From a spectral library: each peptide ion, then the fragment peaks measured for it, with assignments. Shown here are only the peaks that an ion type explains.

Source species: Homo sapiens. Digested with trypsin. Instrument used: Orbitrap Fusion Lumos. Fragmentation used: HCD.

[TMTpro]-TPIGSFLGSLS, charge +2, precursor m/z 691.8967
120.081:100 F immonium
288.154:12 y3-18
406.262:65 b1
588.405:11 a3
616.399:40 b3
673.419:24 b4
742.442:78 b5-18
760.452:80 b5
879.524:11 a6
889.510:12 b6-18
907.520:70 b6
1020.604:8 b7
1146.645:19 b9-18
Confidence in the match: 0.99

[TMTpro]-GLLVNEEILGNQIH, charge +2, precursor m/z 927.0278
110.071:29 H immonium
156.077:92 y1
269.161:26 y2
362.236:10 b1
373.135:9 internal NEE
380.193:9 y3-17
413.214:14 internal LGNQ
475.320:26 b2
568.284:21 y5
588.404:46 b3
681.367:14 y6
687.473:65 b4
801.515:23 b5
918.513:12 prec-17^2
930.558:29 b6
1059.600:100 b7
1144.689:9 a8
1172.683:62 b8
1285.769:29 b9
1342.790:10 b10
1456.832:12 b11
1584.891:11 b12
Confidence in the match: 0.99

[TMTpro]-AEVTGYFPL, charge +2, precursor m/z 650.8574
120.081:19 F immonium
136.076:18 Y immonium
229.154:100 y2
305.214:3 intact tag
376.223:4 y3
376.251:7 b1
505.295:14 b2
576.369:4 a3
604.363:10 b3
705.411:9 b4
744.421:5 b5-18
762.432:39 b5
897.501:23 a6
925.495:38 b6
1044.570:3 a7
1072.563:7 b7
Confidence in the match: 0.99

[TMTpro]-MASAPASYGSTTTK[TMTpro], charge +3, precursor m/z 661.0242
136.076:29 Y immonium
141.102:4 internal AP-28
169.097:4 internal AP
238.119:20 internal SAP-18
256.129:10 internal SAP
308.124:4 internal SYG
436.255:7 b1
451.320:32 y1
507.293:9 b2
552.368:42 y2
576.314:9 b3-18
594.325:21 b3
637.367:8 a4
647.351:14 b4-18
653.416:28 y3
665.362:100 b4
754.463:13 y4
833.452:21 b6
841.495:9 y5
880.506:4 y6-18
898.516:15 y6
902.472:25 b7-18
920.483:25 b7
1083.546:3 b8
1140.567:6 b9
Confidence in the match: 0.99